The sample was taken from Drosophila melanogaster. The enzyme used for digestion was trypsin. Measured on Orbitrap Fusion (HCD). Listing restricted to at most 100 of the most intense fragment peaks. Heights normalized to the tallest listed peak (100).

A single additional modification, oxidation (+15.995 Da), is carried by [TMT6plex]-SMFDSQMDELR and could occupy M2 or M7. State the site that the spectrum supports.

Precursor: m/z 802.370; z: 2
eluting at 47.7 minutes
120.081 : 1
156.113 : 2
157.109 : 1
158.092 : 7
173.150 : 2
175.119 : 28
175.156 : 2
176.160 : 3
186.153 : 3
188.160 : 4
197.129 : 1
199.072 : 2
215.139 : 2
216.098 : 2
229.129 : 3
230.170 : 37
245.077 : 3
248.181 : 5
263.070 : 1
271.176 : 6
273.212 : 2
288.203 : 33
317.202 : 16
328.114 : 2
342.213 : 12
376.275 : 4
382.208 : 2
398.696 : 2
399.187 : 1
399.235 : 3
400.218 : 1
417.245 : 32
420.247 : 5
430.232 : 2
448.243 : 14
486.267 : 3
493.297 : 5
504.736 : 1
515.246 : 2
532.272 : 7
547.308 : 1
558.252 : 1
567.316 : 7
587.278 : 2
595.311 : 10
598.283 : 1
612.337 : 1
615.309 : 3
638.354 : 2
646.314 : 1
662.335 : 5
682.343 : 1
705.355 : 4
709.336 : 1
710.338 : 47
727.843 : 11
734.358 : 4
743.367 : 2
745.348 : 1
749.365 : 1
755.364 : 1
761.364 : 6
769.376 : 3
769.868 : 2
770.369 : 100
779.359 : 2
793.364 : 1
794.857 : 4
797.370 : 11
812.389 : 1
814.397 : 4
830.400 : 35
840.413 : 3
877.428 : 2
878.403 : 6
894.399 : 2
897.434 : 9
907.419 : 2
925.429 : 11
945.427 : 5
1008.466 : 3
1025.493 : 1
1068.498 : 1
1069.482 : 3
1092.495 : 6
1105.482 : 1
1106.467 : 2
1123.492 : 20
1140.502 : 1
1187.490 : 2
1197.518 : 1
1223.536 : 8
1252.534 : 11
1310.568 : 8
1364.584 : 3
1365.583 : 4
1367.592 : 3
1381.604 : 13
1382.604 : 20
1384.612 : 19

Modification at M7 explains b2 at 448.243, b4 at 710.338 and b6 at 925.429; modification at M2 does not. The peptide is [TMT6plex]-SMFDSQM[Oxidation]DELR, with the modification on M7.

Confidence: near certain
Fragment matches:
- y1, 175.119
- y2, 288.203
- y3, 417.245
- y4, 532.272
- y7, 894.399
- b1, 317.202
- b2, 448.243
- b3, 595.311
- b4, 710.338
- b5, 797.370
- b6, 925.429
- b8, 1187.490
- y1-18, 157.109
- y1-17, 158.092
- y2-17, 271.176
- y3-18, 399.235
- y3-17, 400.218
- y4-17, 515.246
- y5-64, 615.309
- y6-64, 743.367
- y7-64, 830.400
- y8-64, 945.427
- y9-64, 1092.495
- y10-64, 1223.536
- b2-18, 430.232
- b5-18, 779.359
- b6-18, 907.419
- b7-64, 1008.466
- b8-64, 1123.492
- b9-64, 1252.534
- a2, 420.247
- a3, 567.316
- a4, 682.343
- a5, 769.376
- a6, 897.434
- precursor-64^2, 770.369
- precursor-18^2, 793.364
- imm. F, 120.081
- intact tag, 230.170